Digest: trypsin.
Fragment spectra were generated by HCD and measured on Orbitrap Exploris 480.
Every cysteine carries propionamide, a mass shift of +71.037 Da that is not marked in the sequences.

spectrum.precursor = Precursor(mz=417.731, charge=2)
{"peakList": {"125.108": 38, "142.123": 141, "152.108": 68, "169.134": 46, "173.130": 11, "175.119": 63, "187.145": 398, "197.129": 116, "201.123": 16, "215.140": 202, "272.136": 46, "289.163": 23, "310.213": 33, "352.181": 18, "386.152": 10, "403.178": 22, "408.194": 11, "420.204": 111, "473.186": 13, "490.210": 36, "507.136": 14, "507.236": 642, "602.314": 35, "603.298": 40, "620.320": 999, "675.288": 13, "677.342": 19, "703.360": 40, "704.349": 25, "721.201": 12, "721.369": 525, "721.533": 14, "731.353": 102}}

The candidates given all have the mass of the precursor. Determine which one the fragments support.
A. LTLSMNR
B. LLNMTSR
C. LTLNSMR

A; LTLSMNR. The b and y ion matches total 7 for A, 2 for B and 5 for C.

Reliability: firm, 99%
Marked peaks: 175.12 (y1), 289.16 (y2), 420.20 (y3), 507.24 (y4), 620.32 (y5), 721.37 (y6), 215.14 (b2), 272.14 (y2-NH3), 403.18 (y3-NH3), 490.21 (y4-NH3), 602.31 (y5-H2O), 603.30 (y5-NH3), 703.36 (y6-H2O), 352.18 (y6-H2O^2), 197.13 (b2-H2O), 310.21 (b3-H2O), 187.15 (a2), 173.13 (internal-LS-CO), 201.12 (internal-LS)